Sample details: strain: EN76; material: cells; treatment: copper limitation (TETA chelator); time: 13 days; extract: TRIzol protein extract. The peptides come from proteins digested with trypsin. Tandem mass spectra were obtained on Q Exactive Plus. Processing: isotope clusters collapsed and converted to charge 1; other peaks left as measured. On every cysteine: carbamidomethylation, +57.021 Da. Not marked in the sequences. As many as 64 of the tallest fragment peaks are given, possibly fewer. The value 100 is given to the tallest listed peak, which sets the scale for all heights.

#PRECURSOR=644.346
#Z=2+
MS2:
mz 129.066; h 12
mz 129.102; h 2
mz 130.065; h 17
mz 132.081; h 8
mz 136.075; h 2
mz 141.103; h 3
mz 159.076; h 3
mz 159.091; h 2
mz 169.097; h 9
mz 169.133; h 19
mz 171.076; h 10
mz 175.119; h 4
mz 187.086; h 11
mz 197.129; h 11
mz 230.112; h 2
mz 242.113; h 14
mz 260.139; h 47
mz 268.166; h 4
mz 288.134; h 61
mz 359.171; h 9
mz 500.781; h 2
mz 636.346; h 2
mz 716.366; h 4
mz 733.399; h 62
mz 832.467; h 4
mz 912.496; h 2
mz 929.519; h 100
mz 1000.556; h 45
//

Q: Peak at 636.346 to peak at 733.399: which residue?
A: The two peaks differ by 97.053; this matches proline (P), residue mass 97.053.

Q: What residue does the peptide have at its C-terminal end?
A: Arginine (R).

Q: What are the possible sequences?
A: TWAPVPNSIFR, 99%

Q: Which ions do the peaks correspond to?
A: [(175.119, "y1"), (636.346, "y5"), (733.399, "y6"), (832.467, "y7"), (929.519, "y8"), (1000.556, "y9"), (500.781, "y9++"), (288.134, "b2"), (359.171, "b3"), (716.366, "y6-NH3"), (912.496, "y8-NH3"), (260.139, "a2"), (141.103, "internal AP-CO"), (169.097, "internal AP"), (169.133, "internal PV-CO"), (197.129, "internal PV"), (268.166, "internal APV"), (159.091, "immonium W")]